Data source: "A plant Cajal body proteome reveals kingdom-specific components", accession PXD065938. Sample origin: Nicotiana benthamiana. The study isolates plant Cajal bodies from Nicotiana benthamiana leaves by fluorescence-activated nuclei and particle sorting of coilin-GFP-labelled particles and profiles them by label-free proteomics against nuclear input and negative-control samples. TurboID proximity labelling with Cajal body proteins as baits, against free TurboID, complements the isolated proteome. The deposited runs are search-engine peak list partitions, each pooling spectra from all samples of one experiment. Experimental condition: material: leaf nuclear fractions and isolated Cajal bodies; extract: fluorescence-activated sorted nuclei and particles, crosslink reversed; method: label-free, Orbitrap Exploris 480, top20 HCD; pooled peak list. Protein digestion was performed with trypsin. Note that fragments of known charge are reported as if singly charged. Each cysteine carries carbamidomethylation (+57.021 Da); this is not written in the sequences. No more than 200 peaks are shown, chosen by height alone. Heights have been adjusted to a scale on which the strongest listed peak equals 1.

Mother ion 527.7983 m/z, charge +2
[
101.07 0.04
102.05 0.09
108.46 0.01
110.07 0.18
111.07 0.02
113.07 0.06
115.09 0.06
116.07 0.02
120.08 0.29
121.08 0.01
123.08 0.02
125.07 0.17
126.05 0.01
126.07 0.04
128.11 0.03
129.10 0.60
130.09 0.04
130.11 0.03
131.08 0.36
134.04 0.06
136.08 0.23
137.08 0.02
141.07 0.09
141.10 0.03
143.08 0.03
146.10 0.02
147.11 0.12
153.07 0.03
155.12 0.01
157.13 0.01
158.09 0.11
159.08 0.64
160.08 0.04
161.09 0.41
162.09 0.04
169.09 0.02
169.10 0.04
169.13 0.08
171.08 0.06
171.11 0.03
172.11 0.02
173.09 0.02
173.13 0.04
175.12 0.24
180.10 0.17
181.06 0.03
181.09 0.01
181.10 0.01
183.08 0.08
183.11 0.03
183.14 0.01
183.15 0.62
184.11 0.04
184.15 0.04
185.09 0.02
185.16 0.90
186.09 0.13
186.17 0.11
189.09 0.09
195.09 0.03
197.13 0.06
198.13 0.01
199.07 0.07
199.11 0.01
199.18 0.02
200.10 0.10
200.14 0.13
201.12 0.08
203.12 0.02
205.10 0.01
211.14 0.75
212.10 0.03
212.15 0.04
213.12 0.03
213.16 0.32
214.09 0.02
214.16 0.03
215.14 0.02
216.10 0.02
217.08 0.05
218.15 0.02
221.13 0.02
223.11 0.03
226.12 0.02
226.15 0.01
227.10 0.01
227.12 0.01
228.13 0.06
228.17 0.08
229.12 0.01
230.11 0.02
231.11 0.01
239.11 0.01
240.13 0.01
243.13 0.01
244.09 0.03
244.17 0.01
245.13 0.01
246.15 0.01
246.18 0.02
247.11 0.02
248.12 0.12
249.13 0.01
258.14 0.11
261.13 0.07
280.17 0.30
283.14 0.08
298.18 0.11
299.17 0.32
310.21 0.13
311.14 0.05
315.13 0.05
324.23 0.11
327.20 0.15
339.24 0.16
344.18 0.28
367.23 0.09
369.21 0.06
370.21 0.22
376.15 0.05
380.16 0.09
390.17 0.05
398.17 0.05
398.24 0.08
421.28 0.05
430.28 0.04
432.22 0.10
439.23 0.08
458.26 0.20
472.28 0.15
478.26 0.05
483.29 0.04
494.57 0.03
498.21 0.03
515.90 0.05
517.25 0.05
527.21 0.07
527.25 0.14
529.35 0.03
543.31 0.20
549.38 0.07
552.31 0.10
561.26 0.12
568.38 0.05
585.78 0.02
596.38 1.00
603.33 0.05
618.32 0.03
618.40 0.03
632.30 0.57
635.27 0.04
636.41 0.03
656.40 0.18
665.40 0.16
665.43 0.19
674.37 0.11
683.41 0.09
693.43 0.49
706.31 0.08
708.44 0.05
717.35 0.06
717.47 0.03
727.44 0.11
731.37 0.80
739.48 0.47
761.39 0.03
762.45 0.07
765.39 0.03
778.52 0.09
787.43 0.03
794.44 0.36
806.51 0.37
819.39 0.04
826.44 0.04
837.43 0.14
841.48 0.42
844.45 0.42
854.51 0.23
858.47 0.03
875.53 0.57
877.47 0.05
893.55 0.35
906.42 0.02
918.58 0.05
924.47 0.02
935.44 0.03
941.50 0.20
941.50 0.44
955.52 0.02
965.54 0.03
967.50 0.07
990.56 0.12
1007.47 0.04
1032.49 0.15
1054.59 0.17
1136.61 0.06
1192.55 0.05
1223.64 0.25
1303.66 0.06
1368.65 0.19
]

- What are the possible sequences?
  LPIVAEAADR
Reliability: 0.99
Alternative assignments: none

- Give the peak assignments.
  [(731.37, "y7"), (211.14, "b2"), (183.15, "a2"), (632.30, "y6"), (941.50, "y9"), (844.45, "y8"), (175.12, "y1"), (1054.59, "precursor"), (310.21, "internal PIV"), (561.26, "y5"), (324.23, "b3"), (158.09, "y1-NH3"), (432.22, "y4"), (102.05, "imm(E)"), (184.15, "a2 13C"), (826.44, "y8-H2O"), (212.15, "b2 13C"), (924.47, "y9-NH3")]

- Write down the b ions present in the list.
  b2 and b3.